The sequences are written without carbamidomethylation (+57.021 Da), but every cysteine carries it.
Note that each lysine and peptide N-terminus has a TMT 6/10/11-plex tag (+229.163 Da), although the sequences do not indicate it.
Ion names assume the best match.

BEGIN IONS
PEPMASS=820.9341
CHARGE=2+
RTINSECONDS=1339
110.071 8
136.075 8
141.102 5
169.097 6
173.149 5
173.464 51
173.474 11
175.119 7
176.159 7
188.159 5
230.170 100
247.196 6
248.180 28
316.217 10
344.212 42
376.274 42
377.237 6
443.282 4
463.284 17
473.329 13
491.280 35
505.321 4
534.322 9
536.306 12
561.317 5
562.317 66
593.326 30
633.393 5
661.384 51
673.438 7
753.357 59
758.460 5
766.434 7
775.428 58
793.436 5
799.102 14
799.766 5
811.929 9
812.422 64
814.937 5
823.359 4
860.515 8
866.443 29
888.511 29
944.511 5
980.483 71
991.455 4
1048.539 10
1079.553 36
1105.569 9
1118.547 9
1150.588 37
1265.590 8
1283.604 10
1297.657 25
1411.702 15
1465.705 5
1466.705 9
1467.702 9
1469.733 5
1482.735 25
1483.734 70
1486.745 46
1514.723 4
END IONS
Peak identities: tag ion at 230.170 | a1 at 316.217 | b1 at 344.212 | y1 at 376.274 | a2 at 463.284 | b2 at 491.280 | a3 at 534.322 | y2 at 536.306 | b3 at 562.317 | y3 at 593.326 | a4 at 633.393 | b4 at 661.384 | y4 at 753.357 | b5 at 775.428 | p-H2O²⁺ at 811.929 | p-NH3²⁺ at 812.422 | a6 at 860.515 | y5 at 866.443 | b6 at 888.511 | y6 at 980.483 | b7 at 1048.539 | y7 at 1079.553 | b8 at 1105.569 | y8 at 1150.588 | b9 at 1265.590 | y9 at 1297.657
Rank 1: NFAVNICGCK (99%)
Modified residues: only the fixed ones; Elemental formula: C65[13C]8H119N17[15N]2O19S2; Explained intensity: 66%; Backbone bonds with an ion: 9 of 9; Order taken from the database: none

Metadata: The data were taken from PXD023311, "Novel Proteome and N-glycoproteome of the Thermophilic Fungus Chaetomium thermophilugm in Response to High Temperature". Source species: Thermochaetoides thermophila. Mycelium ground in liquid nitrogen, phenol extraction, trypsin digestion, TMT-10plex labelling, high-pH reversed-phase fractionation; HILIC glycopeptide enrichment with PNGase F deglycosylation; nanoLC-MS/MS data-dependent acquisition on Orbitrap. Sample details: strain: CGMCC 3.17990; material: mycelium; medium: CCM medium; time: 3 days growth; temperature: 30, 50 and 55 °C mixed in one TMT set; fraction: 5. Enzymatic digestion was performed using trypsin. Instrument = Q Exactive Plus; fragmentation = HCD.